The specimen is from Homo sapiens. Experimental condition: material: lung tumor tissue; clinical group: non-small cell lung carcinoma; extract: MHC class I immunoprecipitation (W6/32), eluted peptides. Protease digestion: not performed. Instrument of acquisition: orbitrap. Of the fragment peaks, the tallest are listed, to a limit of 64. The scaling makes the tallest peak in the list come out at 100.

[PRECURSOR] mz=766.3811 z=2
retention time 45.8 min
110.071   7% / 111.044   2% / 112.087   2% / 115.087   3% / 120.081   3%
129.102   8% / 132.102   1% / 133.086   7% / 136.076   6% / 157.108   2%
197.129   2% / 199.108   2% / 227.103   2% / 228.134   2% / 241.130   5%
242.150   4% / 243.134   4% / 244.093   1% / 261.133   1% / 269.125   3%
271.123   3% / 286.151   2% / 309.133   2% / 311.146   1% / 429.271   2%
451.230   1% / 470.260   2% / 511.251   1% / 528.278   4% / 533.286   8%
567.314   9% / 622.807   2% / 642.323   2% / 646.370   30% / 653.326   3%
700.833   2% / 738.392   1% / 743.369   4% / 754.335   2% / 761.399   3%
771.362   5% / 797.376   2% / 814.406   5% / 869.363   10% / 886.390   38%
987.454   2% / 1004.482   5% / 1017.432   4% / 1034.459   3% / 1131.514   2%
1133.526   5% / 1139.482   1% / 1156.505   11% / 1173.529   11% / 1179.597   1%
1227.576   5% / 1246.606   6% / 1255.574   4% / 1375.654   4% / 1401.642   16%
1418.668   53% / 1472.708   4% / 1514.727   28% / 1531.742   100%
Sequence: REIENEDMRVQL [99%]
Modifications: none; Elemental formula: C62H106N20O23S; Precursor mass error: +1.0 ppm; Species: Homo sapiens
Ions assigned: {"immonium R-NH3": 112.087, "y1": 132.102, "y2-H2O": 242.150, "y2-NH3": 243.134, "b2-NH3": 269.125, "b2": 286.151, "b4-NH3": 511.251, "b4": 528.278, "b5": 642.323, "y5": 646.370, "b11^2": 700.833, "a6": 743.369, "b6-NH3": 754.335, "y6": 761.399, "b6": 771.362, "b7-NH3": 869.363, "b7": 886.390, "y8-NH3": 987.454, "y8": 1004.482, "b8": 1017.432, "y9": 1133.526, "b9-NH3": 1156.505, "b9": 1173.529, "y10": 1246.606, "b10-NH3": 1255.574, "y11": 1375.654}